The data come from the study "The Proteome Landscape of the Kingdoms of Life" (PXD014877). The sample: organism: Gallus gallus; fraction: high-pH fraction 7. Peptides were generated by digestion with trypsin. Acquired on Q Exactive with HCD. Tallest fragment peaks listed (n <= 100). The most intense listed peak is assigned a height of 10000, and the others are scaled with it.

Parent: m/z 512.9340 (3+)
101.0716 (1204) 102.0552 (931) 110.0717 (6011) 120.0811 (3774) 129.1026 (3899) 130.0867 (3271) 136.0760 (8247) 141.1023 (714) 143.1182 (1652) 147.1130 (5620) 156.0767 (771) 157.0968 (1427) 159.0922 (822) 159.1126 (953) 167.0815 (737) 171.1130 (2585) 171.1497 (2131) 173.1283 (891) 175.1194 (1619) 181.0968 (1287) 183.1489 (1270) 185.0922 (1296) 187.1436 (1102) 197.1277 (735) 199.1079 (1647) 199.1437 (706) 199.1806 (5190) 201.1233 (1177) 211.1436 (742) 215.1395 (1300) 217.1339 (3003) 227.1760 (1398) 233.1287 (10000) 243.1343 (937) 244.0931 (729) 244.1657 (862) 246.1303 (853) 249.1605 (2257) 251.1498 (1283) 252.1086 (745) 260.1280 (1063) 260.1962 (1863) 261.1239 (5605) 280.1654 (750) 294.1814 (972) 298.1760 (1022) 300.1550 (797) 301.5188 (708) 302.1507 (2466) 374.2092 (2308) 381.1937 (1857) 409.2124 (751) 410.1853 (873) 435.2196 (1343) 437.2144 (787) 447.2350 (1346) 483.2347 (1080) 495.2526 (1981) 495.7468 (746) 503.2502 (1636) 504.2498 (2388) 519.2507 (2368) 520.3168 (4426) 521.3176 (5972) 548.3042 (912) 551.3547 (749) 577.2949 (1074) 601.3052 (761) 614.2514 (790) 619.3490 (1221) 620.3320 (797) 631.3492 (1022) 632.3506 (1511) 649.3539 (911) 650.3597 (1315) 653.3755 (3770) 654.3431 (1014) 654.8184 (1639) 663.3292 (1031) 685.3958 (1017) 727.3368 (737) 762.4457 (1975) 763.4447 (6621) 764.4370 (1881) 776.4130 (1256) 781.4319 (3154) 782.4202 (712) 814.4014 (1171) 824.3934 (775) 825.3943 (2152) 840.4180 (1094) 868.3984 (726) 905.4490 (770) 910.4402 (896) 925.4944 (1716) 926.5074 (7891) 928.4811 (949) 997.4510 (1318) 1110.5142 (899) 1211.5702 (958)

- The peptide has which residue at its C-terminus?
  K, that is, lysine.

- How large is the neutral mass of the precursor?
  With 1.00728 as the proton mass, (m/z − 1.00728) × 3 = 1535.780 Da.

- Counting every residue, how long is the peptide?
  13 residues long.

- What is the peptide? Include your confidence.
  HLMHLELDISNSK
Confidence: 99%
Competing matches: nothing close

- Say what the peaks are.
    102.0552 imm(E)
  110.0717 imm(H)
  129.1026 y1-H2O+
  130.0867 y1-NH3+
  147.1130 y1+
  251.1498 b2+
  260.1280 b4++
  381.1937 b6++
  435.2196 y4+
  495.2526 b8++
  519.2507 b4+
  548.3042 y5+
  663.3292 y6+
  776.4130 y7+
  905.4490 y8+

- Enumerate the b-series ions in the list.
  b2, b4, b6 and b8.

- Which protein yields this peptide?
  NADPH--cytochrome P450 reductase (POR, A0A8V1AN06, Gallus gallus), residues 350 to 362.

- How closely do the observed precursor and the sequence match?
  We calculate m/z 512.9328, so the error is +2.3 ppm.

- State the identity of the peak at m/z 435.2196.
  For m/z 435.2196, the assignment is y4+: the last 4 residues (SNSK), charge 1+.